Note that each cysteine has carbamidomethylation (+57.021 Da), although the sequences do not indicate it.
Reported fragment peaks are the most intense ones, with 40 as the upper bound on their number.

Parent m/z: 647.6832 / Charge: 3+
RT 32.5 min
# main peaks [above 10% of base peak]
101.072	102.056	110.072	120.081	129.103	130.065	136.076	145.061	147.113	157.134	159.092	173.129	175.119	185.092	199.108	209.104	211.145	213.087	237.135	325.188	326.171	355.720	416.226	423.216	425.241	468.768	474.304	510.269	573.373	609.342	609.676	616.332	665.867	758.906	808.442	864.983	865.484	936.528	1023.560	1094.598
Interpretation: N[+0.9840]PLVWVHASPEHVVVTR
Probability: 99%
Other contenders: none in contention
Modified residues: deamidation on N1
Molecular formula: C89H137N25O24
Theoretical neutral mass: 1940.0268 Da
Intensity explained: 74%
Protein's organism: Homo sapiens
Measured neutral mass: 1940.028 Da
Residues whose order the peaks leave open: P10-E11, V14-T16
Matched peaks: 110.07 -> imm(H); 616.33 -> y11(2+); 326.17 -> b3; 758.91 -> y13(2+); 936.53 -> y8; 213.09 -> b2; 1023.56 -> y9; 474.30 -> y4; 1094.60 -> y10; 185.09 -> a2; 808.44 -> y14(2+); 573.37 -> y5; 665.87 -> y12(2+); 425.24 -> b4; 209.10 -> int HA; 175.12 -> y1; 609.68 -> y16(3+) iso1; 159.09 -> imm(W); 423.22 -> int WVH; 102.06 -> imm(E); 211.15 -> int PL; 468.77 -> y8(2+); 865.48 -> y15(2+) iso1; 237.14 -> int VH; 355.72 -> y6(2+); 609.34 -> y16(3+); 864.98 -> y15(2+)

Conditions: Material from Homo sapiens was analysed. Experimental condition: material: blood plasma. The digest was prepared with trypsin. Fragmented by HCD.